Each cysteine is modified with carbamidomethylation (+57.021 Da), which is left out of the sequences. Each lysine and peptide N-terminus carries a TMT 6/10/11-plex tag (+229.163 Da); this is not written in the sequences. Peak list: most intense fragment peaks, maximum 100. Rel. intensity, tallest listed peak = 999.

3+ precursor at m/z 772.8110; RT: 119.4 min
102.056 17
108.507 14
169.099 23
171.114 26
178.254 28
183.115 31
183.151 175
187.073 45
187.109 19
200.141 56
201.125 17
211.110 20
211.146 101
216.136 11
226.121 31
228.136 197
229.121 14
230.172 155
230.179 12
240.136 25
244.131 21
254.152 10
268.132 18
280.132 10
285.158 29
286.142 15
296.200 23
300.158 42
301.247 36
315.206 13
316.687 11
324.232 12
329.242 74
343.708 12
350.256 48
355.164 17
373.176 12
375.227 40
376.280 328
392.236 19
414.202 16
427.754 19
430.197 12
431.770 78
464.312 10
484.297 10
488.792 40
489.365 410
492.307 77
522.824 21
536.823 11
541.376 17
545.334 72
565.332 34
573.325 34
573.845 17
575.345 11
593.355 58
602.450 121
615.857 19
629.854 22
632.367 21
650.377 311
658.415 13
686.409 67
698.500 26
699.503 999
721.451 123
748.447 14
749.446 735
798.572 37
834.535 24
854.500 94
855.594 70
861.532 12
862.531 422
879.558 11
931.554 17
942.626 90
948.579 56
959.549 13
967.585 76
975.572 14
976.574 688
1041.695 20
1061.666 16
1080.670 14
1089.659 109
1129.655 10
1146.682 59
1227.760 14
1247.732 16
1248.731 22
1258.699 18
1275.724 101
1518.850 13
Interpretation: VYTGVLNIGEVSGVPIIK - near certain
Mods: only the fixed ones | Elemental formula: C102[13C]8H184N22[15N]2O29 | Share of listed intensity explained: 86% | Backbone bonds with an ion: 17 of 17 | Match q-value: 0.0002 | Protein: 4Fe-4S ferredoxin iron-sulfur binding domain protein (Dhaf_1983, B8FRA8) | Position in protein: 130-147 | Taxon: Desulfitobacterium hafniense | Precursor neutral mass: 2315.411 Da
Peak labels:
102.06 imm. E
169.10 int(VS-H2O)
171.11 int(IG)
183.15 int(PI-CO)
187.07 int(GE)
187.11 int(VS)
200.14 int(LN-CO)
201.13 int(EV-CO)
211.11 int(EV-H2O)
211.15 int(PI)
226.12 int(VSG-H2O)
228.14 int(LN)
229.12 int(EV)
230.17 cleaved tag
244.13 int(VSG)
254.15 int(GVP)
268.13 int(GEV-H2O)
285.16 int(NIG)
286.14 int(GEV)
300.16 int(IGE)
301.25 a1
324.23 int(PII)
329.24 b1
350.26 y4^2
373.18 int(GEVS)
376.28 y1
414.20 int(NIGE)
464.31 a2
489.37 y2
492.31 b2
575.35 b3-H2O
593.36 b3
602.45 y3
632.37 b4-H2O
650.38 b4
699.50 y4
721.45 a5
749.45 b5
798.57 y5
834.54 a6
855.59 y6
862.53 b6
942.63 y7
948.58 a7
959.55 b7-NH3
976.57 b7
1041.70 y8
1061.67 a8
1089.66 b8
1129.66 b9-NH3
1146.68 b9
1227.76 y10
1247.73 a10
1248.73 a10 isotope
1258.70 b10-NH3
1275.72 b10
1518.85 b13

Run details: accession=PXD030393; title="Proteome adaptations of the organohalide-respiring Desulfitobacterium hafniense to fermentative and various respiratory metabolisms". Sample from Desulfitobacterium hafniense DCB-2. Proteins were digested with trypsin. Peptides were fragmented with HCD and the spectra were recorded on Orbitrap Fusion Lumos.